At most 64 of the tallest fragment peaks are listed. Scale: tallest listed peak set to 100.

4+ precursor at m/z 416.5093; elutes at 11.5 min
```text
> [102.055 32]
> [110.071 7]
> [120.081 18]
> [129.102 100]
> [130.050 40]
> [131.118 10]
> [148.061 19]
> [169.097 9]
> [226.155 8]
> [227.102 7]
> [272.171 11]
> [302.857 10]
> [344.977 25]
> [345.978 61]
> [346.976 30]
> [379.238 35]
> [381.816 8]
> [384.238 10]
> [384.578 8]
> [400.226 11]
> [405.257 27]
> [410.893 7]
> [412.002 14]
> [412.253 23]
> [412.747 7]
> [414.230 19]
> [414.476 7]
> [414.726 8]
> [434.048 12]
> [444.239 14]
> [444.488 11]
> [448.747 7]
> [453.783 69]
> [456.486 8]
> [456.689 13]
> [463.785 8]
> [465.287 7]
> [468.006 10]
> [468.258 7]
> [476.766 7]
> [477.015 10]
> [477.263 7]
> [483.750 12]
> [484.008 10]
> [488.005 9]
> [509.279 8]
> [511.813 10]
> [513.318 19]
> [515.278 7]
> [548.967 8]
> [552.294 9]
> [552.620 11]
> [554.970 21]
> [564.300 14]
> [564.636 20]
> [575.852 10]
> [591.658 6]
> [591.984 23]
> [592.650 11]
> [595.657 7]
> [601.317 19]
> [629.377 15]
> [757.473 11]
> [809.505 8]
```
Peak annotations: 272.171 = y2+, 400.226 = y3+, 513.318 = y4+, 809.505 = y7+, 405.257 = y7++, 453.783 = y8++, 302.857 = y8+++, 629.377 = b5+, 757.473 = b6+, 379.238 = b6++, 511.813 = b9++, 575.852 = b10++, 384.238 = b10+++, 412.002 = prec-H2O++++, 412.253 = prec-NH3++++, 102.055 = imm. E
Putative peptide: RKESKKPPAKLQPR 0.99
Modifications: none
Elemental formula: C73H131N25O19
Monoisotopic mass: 1662.0053 Da
Precursor error: +1.7 ppm
Intensity explained: 31%
Bonds covered: 7 of 13
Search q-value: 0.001
Protein: Appetite-regulating hormone (GHRL, Q9UBU3)
Residues: 38-51
Protein's organism: Homo sapiens
Observed mass: 1662.008 Da
Order not fixed by the main ion series: R1-K5, P8-A9, P13-R14

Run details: The sample analysed here came from Homo sapiens. The sample: genotype: CPE knockout. Measurement was carried out with no protease digestion. Instrument used: Orbitrap Exploris 480.